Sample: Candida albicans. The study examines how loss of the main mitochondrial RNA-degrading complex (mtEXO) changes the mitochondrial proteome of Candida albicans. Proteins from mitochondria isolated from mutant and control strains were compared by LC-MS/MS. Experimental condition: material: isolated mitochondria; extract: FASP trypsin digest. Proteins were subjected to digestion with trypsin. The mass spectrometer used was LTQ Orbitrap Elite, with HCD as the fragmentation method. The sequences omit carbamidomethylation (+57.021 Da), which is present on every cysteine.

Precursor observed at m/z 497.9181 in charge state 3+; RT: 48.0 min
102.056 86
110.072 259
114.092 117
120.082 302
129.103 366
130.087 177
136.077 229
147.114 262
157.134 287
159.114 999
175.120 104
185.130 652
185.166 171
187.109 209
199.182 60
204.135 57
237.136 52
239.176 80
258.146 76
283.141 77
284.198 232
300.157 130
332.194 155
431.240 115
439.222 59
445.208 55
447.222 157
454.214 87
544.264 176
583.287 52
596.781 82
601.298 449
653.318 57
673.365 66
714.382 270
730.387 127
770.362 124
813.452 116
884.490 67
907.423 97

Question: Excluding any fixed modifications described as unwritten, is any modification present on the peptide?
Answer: No.

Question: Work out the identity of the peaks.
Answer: 102.056 [imm. E], 110.072 [imm. H], 129.103 [y1-H2O], 130.087 [y1-NH3], 136.077 [imm. Y], 147.114 [y1], 159.114 [a2], 187.109 [b2], 258.146 [y2-H2O], 284.198 [internal-VIA], 300.157 [internal-IAD], 439.222 [y3], 445.208 [y7-H2O^2], 454.214 [y7^2], 596.781 [y10^2], 653.318 [y11^2], 770.362 [y6], 907.423 [y7]

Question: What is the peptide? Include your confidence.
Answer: SVIADVHTTEYEK
Certainty: 99%

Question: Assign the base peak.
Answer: m/z 159.114 is identified as a2, representing the first 2 residues (SV), charge 1+, minus CO.

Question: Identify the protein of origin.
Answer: Heat shock protein 60, mitochondrial (HSP60, O74261), residues 367 to 379.

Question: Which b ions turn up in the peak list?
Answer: b2.